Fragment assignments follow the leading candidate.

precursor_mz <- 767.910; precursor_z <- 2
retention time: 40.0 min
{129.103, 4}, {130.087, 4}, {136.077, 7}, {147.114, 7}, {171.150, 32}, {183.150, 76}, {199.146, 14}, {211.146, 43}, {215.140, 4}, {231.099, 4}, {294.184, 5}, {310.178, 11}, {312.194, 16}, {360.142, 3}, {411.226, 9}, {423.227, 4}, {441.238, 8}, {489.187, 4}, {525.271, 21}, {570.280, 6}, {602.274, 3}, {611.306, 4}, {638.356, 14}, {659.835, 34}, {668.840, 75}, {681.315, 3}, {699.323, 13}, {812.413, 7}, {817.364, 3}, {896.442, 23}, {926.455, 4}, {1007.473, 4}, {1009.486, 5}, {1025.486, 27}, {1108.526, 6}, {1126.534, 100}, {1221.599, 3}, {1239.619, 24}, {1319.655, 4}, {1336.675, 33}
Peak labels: {"y1": 147.11, "y2": 310.18, "y3": 411.23, "y4": 525.27, "y5": 638.36, "y7": 896.44, "y8": 1025.49, "y9": 1126.53, "y10": 1239.62, "y11": 1336.68, "y11++": 668.84, "b2": 199.15, "y1-H2O": 129.10, "y1-NH3": 130.09, "y8-H2O": 1007.47, "y9-H2O": 1108.53, "y10-H2O": 1221.60, "y10-H2O++": 611.31, "y11-NH3": 1319.66, "y11-H2O++": 659.84, "a2": 171.15, "internal PL-CO": 183.15, "internal PL": 211.15, "internal LT": 215.14, "internal TE": 231.10, "internal PLT-H2O": 294.18, "internal PLT": 312.19, "internal TEE": 360.14, "internal PLTE": 441.24, "internal TEEE": 489.19, "internal PLTEE": 570.28, "internal PLTEEE": 699.32, "imm. Y": 136.08}
Matches:
1) VVPLTEEEINTYK, probability 99%
Mods: none; Theoretical neutral mass: 1533.7926 Da; Explained intensity: 96%; Cleavages seen: 10 of 12; From protein: Beta-Ala-His dipeptidase (CNDP1, Q96KN2); Position in protein: 299-311; Neutral mass: 1533.805 Da

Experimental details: Species: Homo sapiens. These are HCD spectra.